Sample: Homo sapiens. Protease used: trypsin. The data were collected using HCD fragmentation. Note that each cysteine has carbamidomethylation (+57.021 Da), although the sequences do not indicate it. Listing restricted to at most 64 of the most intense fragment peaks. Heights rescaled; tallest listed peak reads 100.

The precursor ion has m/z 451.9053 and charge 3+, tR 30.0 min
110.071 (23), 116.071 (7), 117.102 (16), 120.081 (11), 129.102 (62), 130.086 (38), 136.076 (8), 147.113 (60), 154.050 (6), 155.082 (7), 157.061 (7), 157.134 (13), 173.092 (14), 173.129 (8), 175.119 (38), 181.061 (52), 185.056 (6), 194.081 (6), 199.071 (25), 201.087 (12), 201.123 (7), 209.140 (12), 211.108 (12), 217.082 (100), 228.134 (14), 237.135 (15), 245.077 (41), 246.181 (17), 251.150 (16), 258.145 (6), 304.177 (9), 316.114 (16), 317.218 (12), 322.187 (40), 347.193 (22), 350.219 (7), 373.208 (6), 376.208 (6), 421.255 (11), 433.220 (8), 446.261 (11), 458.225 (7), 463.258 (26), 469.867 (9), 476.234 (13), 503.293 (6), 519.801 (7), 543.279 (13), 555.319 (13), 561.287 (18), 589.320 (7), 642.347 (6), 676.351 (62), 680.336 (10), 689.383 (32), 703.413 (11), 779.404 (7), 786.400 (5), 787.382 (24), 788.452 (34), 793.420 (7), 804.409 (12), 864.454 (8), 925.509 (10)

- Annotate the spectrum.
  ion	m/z
y1+ +K	147.113
y2+ +V	246.181
y3+ +A	317.218
y4+ +E	446.261
y5+ +N[+0.9840]	561.287
y6+ +K	689.383
y7+ +V	788.452
y8+ +H	925.509
y8++	463.258
y9++ +L	519.801
y10++ +A	555.319
b2+ +DE	245.077
b3+ +A	316.114
b7+	793.420
y1-H2O+	129.102
y1-NH3+	130.086
y5-H2O+	543.279
a2+	217.082
int. EA-CO	173.092
int. EA	201.087
int. HV-CO	209.140
int. HV	237.135
int. LH	251.150
int. ALH	322.187
int. LHV	350.219
int. ALHV	421.255
Imm-H	110.071

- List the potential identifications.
  DEALHVKN[+0.9840]EAVK
Conf.: 99%

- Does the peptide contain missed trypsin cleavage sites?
  1 missed: after K7.

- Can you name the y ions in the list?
  y1, y2, y3, y4, y5, y6, y7, y8, y9 and y10.

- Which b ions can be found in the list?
  b2, b3 and b7.

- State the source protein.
  Microtubule-associated protein 1A (MAP1A, P78559), residues 1391 to 1402.